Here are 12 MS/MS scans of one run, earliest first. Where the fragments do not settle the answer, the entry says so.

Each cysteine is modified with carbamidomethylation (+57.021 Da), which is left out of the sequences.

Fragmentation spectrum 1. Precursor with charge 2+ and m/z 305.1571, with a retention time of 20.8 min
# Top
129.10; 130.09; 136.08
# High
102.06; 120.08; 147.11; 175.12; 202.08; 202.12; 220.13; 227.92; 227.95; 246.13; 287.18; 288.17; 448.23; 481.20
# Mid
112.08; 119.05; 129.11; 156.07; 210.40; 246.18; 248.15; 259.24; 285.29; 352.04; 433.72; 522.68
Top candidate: unassigned
Measured neutral mass: 608.300 Da

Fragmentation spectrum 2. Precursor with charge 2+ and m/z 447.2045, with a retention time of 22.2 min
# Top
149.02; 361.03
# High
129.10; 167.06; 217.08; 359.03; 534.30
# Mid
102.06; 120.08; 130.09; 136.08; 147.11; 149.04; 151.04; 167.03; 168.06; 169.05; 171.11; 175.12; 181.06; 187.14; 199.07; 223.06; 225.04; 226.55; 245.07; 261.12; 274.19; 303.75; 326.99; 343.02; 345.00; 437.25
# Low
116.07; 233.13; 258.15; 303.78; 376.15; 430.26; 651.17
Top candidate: DEDPYVR (prob. 85%); else none of these (prob. 15%)
Explained intensity: 19%; Measured neutral mass: 892.394 Da; Residues the ladder does not order: D1-E2
Peak identities: 102.06 [imm E], 136.08 [imm Y], 175.12 [y1], 217.08 [a2], 245.07 [b2], 274.19 [y2], 437.25 [y3], 534.30 [y4]

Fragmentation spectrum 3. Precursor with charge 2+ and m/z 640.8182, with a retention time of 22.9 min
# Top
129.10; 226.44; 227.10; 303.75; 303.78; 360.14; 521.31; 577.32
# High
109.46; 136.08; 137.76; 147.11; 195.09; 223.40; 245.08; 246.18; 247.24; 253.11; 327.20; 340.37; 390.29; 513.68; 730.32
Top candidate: none found
Measured neutral mass: 1279.622 Da

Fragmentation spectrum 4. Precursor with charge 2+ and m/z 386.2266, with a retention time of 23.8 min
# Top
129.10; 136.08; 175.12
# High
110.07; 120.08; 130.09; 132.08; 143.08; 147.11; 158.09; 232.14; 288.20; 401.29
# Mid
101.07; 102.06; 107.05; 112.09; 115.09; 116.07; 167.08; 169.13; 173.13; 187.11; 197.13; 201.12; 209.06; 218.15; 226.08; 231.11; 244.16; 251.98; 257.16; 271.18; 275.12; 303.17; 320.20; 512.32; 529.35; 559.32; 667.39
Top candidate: NQLLAGR (prob. 50%); else NQAIGLR (prob. 20%); else none of these (prob. 30%)
The fragments do not clearly separate these candidates.
Measured neutral mass: 770.439 Da
Peak identities (top candidate): 101.07 [imm Q], 112.09 [imm R-NH3], 158.09 [y1-NH3], 175.12 [y1], 226.08 [b2-NH3], 232.14 [y2], 303.17 [y3], 512.32 [y5-NH3], 529.35 [y5]

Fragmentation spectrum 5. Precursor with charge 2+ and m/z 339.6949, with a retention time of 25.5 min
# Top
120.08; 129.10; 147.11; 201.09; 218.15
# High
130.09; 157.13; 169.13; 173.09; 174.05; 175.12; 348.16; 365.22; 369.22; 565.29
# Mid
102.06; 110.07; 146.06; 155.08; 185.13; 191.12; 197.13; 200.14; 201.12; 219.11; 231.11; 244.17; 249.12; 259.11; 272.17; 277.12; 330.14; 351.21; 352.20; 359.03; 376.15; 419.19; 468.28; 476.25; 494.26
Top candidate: unknown
Measured neutral mass: 677.375 Da

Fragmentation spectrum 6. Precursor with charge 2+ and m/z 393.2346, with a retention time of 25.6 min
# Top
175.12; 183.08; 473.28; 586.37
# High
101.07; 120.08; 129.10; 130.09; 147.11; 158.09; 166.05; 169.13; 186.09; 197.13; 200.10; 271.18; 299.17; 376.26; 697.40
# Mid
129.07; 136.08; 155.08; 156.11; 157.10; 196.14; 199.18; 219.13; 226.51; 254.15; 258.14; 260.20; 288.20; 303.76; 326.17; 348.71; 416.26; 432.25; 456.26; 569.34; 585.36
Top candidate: AQLGQIR (prob. 90%)
Explained intensity: 56%; Measured neutral mass: 784.455 Da; Residues the ladder does not order: A1-Q2
Peak identities: 101.07 [imm Q], 158.09 [y1-NH3], 175.12 [y1], 183.08 [b2-NH3], 186.09 [internal-GQ], 200.10 [b2], 271.18 [y2-NH3], 288.20 [y2], 299.17 [internal-QLG], 416.26 [y3], 456.26 [y4-NH3], 473.28 [y4], 569.34 [y5-NH3], 586.37 [y5], 697.40 [y6-NH3]

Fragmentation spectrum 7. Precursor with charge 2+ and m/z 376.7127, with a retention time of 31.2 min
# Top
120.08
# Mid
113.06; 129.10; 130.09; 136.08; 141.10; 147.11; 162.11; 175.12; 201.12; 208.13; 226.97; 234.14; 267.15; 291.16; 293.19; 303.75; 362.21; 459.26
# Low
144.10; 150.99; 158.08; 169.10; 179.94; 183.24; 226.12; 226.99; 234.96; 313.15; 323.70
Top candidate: no reliable match
Measured neutral mass: 751.411 Da

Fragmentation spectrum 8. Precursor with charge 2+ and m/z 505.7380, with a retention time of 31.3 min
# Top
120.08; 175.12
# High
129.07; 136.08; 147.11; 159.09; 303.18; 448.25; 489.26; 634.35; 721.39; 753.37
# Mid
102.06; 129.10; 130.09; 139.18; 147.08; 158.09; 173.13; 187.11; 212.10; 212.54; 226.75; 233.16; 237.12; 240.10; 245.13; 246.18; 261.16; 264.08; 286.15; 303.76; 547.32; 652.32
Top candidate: EQTYWQR (prob. 95%)
Explained intensity: 39%; Measured neutral mass: 1009.461 Da; Residues the ladder does not order: E1-Q2
Peak identities: 102.06 [a1], 136.08 [imm Y], 158.09 [y1-NH3], 159.09 [imm W], 175.12 [y1], 240.10 [b2-H2O], 286.15 [y2-NH3], 303.18 [y2], 489.26 [y3], 652.32 [y4], 753.37 [y5]

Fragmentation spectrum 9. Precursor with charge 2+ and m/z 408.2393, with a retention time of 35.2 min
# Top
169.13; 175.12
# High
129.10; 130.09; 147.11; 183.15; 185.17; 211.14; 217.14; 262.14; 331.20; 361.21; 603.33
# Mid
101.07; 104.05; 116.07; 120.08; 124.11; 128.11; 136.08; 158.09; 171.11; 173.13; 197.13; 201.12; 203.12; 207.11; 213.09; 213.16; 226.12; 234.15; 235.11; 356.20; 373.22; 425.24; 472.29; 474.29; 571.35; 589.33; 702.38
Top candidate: LVGNREK (prob. 20%); else QLATAGVR (prob. 15%); else LQATLNR (prob. 10%); else none of these (prob. 55%)
The fragments do not clearly separate these candidates.
Measured neutral mass: 814.464 Da
Peak identities (top candidate): 129.10 [y1-H2O], 130.09 [y1-NH3], 147.11 [y1], 185.17 [a2], 213.16 [b2], 603.33 [y5], 702.38 [y6]

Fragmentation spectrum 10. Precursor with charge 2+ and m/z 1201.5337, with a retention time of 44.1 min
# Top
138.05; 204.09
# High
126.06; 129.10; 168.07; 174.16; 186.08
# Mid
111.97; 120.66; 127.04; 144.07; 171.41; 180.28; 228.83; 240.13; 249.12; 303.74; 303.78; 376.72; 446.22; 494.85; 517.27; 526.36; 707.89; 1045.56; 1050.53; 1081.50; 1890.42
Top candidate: no confident match
Measured neutral mass: 2401.053 Da

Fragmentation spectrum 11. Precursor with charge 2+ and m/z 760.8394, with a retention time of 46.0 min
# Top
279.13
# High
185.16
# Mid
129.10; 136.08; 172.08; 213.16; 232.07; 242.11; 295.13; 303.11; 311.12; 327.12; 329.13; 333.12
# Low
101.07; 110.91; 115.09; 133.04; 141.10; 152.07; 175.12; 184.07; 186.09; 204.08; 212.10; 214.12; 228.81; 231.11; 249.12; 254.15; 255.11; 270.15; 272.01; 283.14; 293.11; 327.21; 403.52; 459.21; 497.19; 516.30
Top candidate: no reliable match
Measured neutral mass: 1519.664 Da

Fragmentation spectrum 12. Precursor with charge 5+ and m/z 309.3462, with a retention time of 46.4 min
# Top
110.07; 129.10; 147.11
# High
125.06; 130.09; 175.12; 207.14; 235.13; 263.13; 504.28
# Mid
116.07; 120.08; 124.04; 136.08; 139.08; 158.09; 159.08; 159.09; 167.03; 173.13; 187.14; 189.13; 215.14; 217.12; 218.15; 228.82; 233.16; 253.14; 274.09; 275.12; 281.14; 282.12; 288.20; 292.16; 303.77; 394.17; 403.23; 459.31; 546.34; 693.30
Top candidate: not identified
Measured neutral mass: 1541.695 Da

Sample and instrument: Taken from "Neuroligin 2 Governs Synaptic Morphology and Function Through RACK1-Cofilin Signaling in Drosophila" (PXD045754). Sample organism: Drosophila melanogaster. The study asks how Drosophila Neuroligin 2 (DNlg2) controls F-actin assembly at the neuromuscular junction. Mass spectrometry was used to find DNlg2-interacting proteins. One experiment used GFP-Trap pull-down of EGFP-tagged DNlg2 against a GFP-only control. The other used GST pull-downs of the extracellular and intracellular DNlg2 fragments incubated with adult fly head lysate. Pull-down of protein complexes from Drosophila adult head lysates with GFP-Trap agarose or GST antibody plus Protein A/G agarose; trypsin digestion; LC-MS/MS on Q Exactive; searched against UniProt Drosophila proteins. Recorded for this sample: extract: affinity pull-down. The digesting enzyme was trypsin. Fragmentation: HCD; instrument: Q Exactive.